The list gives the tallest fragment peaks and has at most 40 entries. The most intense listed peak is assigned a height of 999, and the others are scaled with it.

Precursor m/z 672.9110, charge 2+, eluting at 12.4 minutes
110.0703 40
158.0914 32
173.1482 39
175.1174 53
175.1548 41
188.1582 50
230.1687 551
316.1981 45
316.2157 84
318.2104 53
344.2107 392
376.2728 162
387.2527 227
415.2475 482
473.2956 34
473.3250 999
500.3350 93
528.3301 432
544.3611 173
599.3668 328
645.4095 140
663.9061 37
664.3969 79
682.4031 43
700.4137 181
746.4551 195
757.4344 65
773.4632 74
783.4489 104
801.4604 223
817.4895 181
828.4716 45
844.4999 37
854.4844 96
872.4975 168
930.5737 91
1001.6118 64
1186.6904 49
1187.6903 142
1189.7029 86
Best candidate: (tmt)-NALATTAPK(tmt) (prob. 99%)
Formula: C54[13C]8H107N13[15N]2O17; Share of listed intensity explained: 88%; Bond coverage: 8 of 8; Precursor neutral mass: 1343.807 Da; Residues the ladder does not order: none
Annotated peaks: 230.17: cleaved tag | 316.22: a1+ | 344.21: b1+ | 376.27: y1+ | 387.25: a2+ | 415.25: b2+ | 473.33: y2+ | 500.34: a3+ | 528.33: b3+ | 544.36: y3+ | 599.37: b4+ | 645.41: y4+ | 663.91: prec-H2O++ | 664.40: prec-NH3++ | 682.40: b5-H2O+ | 700.41: b5+ | 746.46: y5+ | 773.46: a6+ | 783.45: b6-H2O+ | 801.46: b6+ | 817.49: y6+ | 844.50: a7+ | 854.48: b7-H2O+ | 872.50: b7+ | 930.57: y7+ | 1001.61: y8+

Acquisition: Cleavage enzyme: trypsin. The fragments were produced by HCD.